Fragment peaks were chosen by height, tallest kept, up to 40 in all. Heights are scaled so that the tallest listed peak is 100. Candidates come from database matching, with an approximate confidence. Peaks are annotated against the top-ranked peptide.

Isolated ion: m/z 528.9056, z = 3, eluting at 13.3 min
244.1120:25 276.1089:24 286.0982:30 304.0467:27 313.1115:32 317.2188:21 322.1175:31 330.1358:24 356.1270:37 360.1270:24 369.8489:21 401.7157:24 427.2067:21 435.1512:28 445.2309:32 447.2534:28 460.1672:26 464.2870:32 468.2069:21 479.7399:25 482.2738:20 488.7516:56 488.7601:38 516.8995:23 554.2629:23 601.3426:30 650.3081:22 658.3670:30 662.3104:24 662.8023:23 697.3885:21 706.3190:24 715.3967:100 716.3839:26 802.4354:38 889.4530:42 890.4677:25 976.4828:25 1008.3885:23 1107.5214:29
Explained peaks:
317.22	y3
401.72	y8^2
435.15	internal SSEM
445.23	y9^2
447.25	y4-17
460.17	b5-18
464.29	y4
479.74	y10-18^2
488.75	y10^2
554.26	y11^2
601.34	y5
658.37	y6
662.31	y13^2
715.40	y7
802.44	y8
889.45	y9
976.48	y10
1107.52	y11
Peptide matches:
1. SSSSEMSSSGGHFGLK: high, 99%
Modifications: none
Calculated mass: 1583.6886 Da
Error: +4.0 ppm
Bonds covered: 10 of 15
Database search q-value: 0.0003
Observed mass: 1583.695 Da

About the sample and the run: Sample: Mus musculus. The sample: material: muscle; extract: endogenous peptide extract. These are peptides measured without any protease digest. The instrument used was timsTOF HT.